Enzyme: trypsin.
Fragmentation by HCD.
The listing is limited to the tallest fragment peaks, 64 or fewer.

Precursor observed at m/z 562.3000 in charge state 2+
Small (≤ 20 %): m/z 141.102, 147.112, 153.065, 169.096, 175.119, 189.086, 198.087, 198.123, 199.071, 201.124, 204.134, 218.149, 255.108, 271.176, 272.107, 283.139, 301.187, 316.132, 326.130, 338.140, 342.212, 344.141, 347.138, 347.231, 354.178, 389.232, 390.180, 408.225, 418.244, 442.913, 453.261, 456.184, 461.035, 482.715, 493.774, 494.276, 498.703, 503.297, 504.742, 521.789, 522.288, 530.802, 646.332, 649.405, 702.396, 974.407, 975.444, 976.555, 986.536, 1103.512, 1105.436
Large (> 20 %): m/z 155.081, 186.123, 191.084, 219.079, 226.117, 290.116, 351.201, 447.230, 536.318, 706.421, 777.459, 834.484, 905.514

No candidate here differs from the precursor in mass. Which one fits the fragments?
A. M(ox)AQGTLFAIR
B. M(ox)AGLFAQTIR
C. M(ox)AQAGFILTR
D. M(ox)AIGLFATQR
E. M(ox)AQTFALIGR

Choose C, M(ox)AQAGFILTR. Matched fragment ions of the b and y series: 8 for A, 5 for B, 10 for C, 5 for D and 8 for E.

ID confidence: 0.95
Explained peaks:
  155.081 b2-CH4SO
  175.119 y1
  191.084 a2
  219.079 b2
  283.139 b3-CH4SO
  347.138 b3
  354.178 b4-CH4SO
  389.232 y7++
  453.261 y8++
  649.405 y5
  706.421 y6
  777.459 y7
  905.514 y8
  976.555 y9